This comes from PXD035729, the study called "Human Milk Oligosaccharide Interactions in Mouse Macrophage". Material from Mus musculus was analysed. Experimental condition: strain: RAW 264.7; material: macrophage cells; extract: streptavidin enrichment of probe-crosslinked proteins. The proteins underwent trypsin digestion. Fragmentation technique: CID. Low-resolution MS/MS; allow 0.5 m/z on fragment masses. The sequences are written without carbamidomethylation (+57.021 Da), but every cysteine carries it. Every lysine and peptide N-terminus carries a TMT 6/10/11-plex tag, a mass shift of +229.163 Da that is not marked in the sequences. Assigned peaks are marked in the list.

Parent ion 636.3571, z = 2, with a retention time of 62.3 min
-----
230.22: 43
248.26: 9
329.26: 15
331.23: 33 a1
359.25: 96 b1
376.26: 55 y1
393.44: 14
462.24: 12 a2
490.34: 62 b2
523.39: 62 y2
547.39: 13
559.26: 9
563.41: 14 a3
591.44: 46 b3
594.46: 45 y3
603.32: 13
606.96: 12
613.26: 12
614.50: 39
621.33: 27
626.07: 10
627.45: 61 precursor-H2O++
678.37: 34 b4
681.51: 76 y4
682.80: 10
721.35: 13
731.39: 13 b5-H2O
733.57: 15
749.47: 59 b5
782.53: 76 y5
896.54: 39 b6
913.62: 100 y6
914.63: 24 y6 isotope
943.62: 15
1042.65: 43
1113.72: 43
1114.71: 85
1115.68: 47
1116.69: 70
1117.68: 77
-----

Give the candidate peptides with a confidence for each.
EMTSAFK
Estimated confidence: very high

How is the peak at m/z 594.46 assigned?
m/z 594.46 is due to y3, that is, the last 3 residues (AFK), charge 1+.

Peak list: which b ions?
b1, b2, b3, b4, b5 and b6.